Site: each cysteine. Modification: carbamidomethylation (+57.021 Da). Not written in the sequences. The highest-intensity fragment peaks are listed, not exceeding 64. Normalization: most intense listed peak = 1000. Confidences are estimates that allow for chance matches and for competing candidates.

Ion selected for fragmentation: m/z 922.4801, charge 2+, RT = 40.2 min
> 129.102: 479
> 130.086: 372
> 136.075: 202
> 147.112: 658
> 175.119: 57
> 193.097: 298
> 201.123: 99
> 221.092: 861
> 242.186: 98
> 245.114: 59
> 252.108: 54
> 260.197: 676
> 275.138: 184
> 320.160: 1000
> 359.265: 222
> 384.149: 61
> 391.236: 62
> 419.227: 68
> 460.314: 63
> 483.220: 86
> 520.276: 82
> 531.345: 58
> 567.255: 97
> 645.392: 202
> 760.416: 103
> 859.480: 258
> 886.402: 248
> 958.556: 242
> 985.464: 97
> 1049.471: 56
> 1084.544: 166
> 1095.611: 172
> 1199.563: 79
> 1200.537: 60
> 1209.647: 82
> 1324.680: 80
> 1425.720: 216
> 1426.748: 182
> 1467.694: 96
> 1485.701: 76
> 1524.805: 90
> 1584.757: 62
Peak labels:
  129.10 y1-H2O+
  130.09 y1-NH3+
  136.08 imm Y
  147.11 y1+
  193.10 a2+
  201.12 int VT
  221.09 b2+
  242.19 y2-H2O+
  252.11 int NH
  260.20 y2+
  320.16 b3+
  359.27 y3+
  391.24 a4+
  419.23 b4+
  460.31 y4+
  520.28 b5+
  531.35 y5+
  645.39 y6+
  760.42 y7+
  859.48 y8+
  886.40 b8+
  958.56 y9+
  985.46 b9+
  1084.54 b10+
  1095.61 y10+
  1199.56 b11+
  1209.65 y11+
  1324.68 y12+
  1425.72 y13+
  1467.69 b14-H2O+
  1485.70 b14+
  1524.81 y14+
  1584.76 b15+
Likeliest peptide: GYVVTN(deam)NHVVDNATVIK, very likely; or GYVVTNN(deam)HVVDNATVIK, long shot
Same sequence; the site is what is uncertain.
Formula: C81H130N22O27; Monoisotopic mass: 1842.9476 Da; Explained intensity: 90%; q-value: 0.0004; From protein: Periplasmic serine endoprotease DegP (degP, P0C0V1)

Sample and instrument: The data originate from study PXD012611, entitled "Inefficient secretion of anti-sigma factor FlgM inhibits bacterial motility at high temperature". The biological material was derived from Escherichia coli. Conditions of this sample: run type: fraction series; material: cells; pool: peptides of all growth temperatures (37°C and 42°C); extract: high pH reversed-phase peptide fraction. Digestion protease: trypsin. Instrument used: Q Exactive.